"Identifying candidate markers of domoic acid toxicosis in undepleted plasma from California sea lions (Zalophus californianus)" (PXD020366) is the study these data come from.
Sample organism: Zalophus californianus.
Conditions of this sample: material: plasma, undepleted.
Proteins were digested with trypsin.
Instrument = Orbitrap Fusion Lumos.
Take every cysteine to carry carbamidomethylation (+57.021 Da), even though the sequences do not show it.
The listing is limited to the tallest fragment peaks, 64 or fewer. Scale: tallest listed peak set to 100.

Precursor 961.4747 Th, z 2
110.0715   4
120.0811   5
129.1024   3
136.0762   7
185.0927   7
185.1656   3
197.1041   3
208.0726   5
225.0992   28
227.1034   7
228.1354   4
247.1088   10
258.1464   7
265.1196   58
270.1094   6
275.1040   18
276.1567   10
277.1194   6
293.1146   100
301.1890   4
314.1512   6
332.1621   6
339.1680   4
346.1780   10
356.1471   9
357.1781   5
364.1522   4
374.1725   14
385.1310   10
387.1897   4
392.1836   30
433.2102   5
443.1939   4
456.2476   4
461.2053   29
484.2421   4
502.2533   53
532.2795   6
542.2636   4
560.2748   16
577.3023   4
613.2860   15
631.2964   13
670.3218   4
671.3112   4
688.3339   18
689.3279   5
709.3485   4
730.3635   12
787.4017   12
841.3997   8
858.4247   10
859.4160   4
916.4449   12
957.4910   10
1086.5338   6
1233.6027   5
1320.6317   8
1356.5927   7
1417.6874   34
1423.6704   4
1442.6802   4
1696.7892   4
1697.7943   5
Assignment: EYVLPSFEVQVEPEEK [secure]
Modified residues: none
Precursor error: -0.4 ppm
Share of listed intensity explained: 77%
Bonds covered: 12 of 15
Observed mass: 1920.935 Da
Residues whose order the peaks leave open: E1-Y2, P13-E14, E15-K16
Annotated peaks:
120.0811: imm. F
129.1024: y1-18
136.0762: imm. Y
185.0927: int(PS)
227.1034: int(EP)
228.1354: int(VQ)
258.1464: y2-18
265.1196: a2
275.1040: b2-18
276.1567: y2
277.1194: int(FE)
293.1146: b2
314.1512: int(PSF-18)
332.1621: int(PSF)
339.1680: int(EVQ-18)
356.1471: int(EPE)
357.1781: int(EVQ)
364.1522: int(SFE)
374.1725: b3-18
387.1897: y3-18
392.1836: b3
456.2476: int(EVQV)
461.2053: int(PSFE)
484.2421: y4-18
502.2533: y4
560.2748: int(PSFEV)
613.2860: y5-18
631.2964: y5
688.3339: int(PSFEVQ)
709.3485: y12^2
730.3635: y6
841.3997: y7-17
858.4247: y7
957.4910: y8
1086.5338: y9
1233.6027: y10
1320.6317: y11
1417.6874: y12